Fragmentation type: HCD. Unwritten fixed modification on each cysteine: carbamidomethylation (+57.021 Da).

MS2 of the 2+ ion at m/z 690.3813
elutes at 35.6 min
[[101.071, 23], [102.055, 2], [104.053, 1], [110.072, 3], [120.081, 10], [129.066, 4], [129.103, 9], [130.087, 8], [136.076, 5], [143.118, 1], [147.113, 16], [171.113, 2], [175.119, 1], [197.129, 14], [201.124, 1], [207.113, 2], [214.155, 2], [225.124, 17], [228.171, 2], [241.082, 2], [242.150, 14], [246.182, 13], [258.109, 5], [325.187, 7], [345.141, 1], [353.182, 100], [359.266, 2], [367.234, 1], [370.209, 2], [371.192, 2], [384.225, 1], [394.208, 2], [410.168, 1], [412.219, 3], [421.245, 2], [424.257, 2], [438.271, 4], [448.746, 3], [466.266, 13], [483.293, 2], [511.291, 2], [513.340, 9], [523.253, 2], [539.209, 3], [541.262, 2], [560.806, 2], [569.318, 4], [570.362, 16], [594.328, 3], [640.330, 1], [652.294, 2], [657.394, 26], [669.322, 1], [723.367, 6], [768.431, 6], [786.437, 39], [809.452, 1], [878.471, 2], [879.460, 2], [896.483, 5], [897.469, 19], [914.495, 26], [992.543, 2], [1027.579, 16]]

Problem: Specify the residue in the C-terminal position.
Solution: K = lysine.

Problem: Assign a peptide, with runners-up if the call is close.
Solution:
- [-17.0265]-QLQLQESGPGLVK | confident

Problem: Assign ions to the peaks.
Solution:
101.071,Q immonium
102.055,E immonium
129.103,y1-H2O
130.087,y1-NH3
143.118,GL-CO internal
147.113,y1
171.113,GL internal
197.129,a2
207.113,b2-H2O
214.155,LQ-CO internal
225.124,b2
228.171,y2-H2O
242.150,LQ internal
246.182,y2
258.109,QE internal
325.187,a3
345.141,QES internal
353.182,b3
359.266,y3
367.234,PGLV internal
370.209,QLQ internal
371.192,LQE internal
438.271,a4
448.746,y9-H2O(2+)
466.266,b4
483.293,LQLQ internal
513.340,y5
569.318,y11-H2O(2+)
570.362,y6
594.328,b5
657.394,y7
723.367,b6
768.431,y8-H2O
786.437,y8
896.483,y9-H2O
897.469,y9-NH3
914.495,y9
1027.579,y10

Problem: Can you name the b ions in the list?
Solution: b2, b3, b4, b5 and b6.

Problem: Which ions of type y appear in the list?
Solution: y1, y2, y3, y5, y6, y7, y8, y9 and y10.

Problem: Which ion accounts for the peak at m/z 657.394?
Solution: At m/z 657.394 the ion is y7, which denotes the last 7 residues (SGPGLVK), charge 1+.

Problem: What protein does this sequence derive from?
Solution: Immunoglobulin heavy variable 4-39 (IGHV4-39, P01824), residues 27 to 39.